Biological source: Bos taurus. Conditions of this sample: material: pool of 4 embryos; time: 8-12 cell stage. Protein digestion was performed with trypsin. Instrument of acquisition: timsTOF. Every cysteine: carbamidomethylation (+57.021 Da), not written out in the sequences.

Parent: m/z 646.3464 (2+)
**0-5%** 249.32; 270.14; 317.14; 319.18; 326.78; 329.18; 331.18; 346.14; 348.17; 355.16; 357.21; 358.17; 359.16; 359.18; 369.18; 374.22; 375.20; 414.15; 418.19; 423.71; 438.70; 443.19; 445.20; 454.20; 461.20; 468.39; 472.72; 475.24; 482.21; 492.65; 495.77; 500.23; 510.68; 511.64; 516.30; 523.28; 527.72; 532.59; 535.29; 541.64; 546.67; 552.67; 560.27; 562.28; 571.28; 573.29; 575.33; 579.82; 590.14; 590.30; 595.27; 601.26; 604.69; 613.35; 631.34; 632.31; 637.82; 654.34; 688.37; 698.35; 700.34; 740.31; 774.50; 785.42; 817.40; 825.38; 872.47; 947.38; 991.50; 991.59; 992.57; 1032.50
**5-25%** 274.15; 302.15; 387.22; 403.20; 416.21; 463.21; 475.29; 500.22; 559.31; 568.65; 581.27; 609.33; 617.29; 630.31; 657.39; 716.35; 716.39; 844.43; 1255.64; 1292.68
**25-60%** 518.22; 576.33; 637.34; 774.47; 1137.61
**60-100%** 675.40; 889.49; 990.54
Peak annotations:
| m/z | ion |
|---|---|
| 274.15 | a3 |
| 302.15 | b3 |
| 317.14 | int. TTN |
| 329.18 | int. TNL |
| 357.21 | y3-17 |
| 375.20 | a4 |
| 403.20 | b4 |
| 416.21 | int. VTTN |
| 461.20 | int. PFTD |
| 463.21 | int. FTDV |
| 475.29 | y4 |
| 495.77 | y9^2 |
| 518.22 | b5 |
| 559.31 | y5-17 |
| 560.27 | int. PFTDV |
| 576.33 | y5 |
| 609.33 | y11-17^2 |
| 617.29 | b6 |
| 637.34 | precursor-18^2 |
| 637.82 | precursor-17^2 |
| 657.39 | y6-18 |
| 675.40 | y6 |
| 698.35 | b7-18 |
| 716.35 | b7 |
| 774.47 | y7 |
| 817.40 | b8 |
| 872.47 | y8-17 |
| 889.49 | y8 |
| 990.54 | y9 |
| 1032.50 | b10 |
| 1137.61 | y10 |
ID: GPFTDVVTTNLK [near certain, 99%]
Modified residues: none; Formula: C58H94N14O19; Intensity explained: 67%; Cleavages seen: 8 of 11; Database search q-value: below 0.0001; Neutral mass: 1290.678 Da